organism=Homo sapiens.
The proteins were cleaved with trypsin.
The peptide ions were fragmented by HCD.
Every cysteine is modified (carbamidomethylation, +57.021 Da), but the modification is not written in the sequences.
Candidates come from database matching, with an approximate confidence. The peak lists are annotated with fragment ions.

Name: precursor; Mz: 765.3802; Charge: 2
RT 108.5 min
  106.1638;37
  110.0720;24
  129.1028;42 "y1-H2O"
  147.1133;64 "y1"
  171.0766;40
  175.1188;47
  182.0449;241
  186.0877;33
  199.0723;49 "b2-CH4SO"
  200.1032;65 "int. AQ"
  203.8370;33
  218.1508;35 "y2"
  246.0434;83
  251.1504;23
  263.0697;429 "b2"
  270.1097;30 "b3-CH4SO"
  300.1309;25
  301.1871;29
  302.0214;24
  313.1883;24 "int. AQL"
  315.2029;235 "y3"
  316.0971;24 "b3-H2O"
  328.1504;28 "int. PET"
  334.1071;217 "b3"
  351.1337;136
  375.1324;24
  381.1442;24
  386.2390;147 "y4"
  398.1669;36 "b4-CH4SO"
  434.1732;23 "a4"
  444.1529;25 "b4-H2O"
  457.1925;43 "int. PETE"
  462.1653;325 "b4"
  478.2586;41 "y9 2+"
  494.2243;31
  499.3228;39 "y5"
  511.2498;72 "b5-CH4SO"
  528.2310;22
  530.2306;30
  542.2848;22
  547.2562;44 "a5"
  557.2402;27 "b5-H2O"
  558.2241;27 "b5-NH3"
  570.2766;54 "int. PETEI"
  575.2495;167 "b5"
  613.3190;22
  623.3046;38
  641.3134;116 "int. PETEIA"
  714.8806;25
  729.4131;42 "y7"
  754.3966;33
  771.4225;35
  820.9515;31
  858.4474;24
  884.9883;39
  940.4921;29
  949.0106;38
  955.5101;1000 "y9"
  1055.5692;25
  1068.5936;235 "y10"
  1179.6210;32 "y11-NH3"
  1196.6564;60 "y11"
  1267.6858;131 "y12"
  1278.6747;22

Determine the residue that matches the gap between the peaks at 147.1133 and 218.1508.
Observed 71.0375, residue mass 71.0371, matched to alanine (A).

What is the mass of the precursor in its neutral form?
Result 1528.746 Da; calc: (m/z − 1.00728) × 2.

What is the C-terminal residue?
K, that is, lysine.

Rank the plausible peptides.
DM[Oxidation]AQLPETEIAPAK
Confidence: 0.99
Could also be: none

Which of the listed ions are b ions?
b2, b3, b4 and b5.